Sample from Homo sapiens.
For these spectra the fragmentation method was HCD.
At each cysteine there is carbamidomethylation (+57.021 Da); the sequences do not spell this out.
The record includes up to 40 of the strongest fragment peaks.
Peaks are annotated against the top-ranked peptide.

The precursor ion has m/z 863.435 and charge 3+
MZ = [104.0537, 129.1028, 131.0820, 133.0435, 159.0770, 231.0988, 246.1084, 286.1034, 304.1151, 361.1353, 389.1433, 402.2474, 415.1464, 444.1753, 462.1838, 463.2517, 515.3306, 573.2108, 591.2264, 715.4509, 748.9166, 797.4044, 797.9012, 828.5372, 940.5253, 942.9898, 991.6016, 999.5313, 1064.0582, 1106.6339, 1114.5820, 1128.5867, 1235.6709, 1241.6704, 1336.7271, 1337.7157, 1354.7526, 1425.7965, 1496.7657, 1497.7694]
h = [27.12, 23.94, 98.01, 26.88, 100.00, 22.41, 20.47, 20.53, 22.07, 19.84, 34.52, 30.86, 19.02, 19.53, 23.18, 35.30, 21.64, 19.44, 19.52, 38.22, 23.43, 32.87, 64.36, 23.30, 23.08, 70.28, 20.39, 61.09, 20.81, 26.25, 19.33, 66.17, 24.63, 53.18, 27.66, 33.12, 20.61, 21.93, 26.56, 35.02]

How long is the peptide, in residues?
The peptide has 24 residues.

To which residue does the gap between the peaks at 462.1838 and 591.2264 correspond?
A gap of 129.0426 fits glutamate (E), residue mass 129.0426.

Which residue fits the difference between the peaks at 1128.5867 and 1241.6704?
Gap of 113.0837 observed, consistent with residue mass 113.0841 for leucine or isoleucine (L/I).

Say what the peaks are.
- y4, 463.2517
- y8, 940.5253
- y10, 1128.5867
- y11, 1241.6704
- y12, 1354.7526
- y13, 1425.7965
- y14++, 748.9166
- y17++, 942.9898
- y18++, 999.5313
- y19++, 1064.0582
- y20++, 1114.5820
- b2, 159.0770
- b3, 246.1084
- b4, 361.1353
- b5, 462.1838
- b6, 591.2264
- y1-H2O, 129.1028
- y12-NH3, 1337.7157
- b5-H2O, 444.1753
- b6-H2O, 573.2108
- a2, 131.0820
- internal TE, 231.0988
- internal SDT-H2O, 286.1034
- internal SDT, 304.1151
- M immonium, 104.0537
- C(cam) immonium, 133.0435

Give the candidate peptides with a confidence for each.
SASDTELCDLAAILGMHNLITNTK (confidence 99%)

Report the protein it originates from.
Tropomodulin-3 (TMOD3, Q9NYL9), residues 125 to 148.